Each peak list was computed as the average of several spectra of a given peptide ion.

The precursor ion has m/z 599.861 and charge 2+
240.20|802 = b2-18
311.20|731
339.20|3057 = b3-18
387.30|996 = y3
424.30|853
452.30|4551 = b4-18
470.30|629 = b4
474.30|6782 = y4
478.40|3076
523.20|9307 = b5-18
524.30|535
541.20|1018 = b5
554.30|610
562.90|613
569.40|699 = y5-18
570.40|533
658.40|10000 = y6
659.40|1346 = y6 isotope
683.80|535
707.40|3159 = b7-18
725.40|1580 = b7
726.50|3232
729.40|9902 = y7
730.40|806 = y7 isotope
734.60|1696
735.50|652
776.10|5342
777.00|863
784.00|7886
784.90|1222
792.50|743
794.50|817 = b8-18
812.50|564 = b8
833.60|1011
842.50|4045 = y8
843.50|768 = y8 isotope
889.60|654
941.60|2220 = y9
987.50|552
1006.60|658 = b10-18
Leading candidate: EQVLAAISLVR
Estimated probability: 0.99
PTMs: none
Molecular formula: C53H95N15O16
Calculated monoisotopic mass: 1197.7081 Da
Intensity explained: 67%
Backbone bonds with an ion: 6 of 10
Source protein: Inorganic triphosphatase (ygiF, P30871)
Protein positions: 252-262
Organism: Escherichia coli
Order not fixed by the main ion series: E1-Q2, A6-I7, L9-R11

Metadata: The sample originates from Escherichia coli. Precursors were fragmented using CID. The fragment scans are low resolution (about ±0.5 m/z).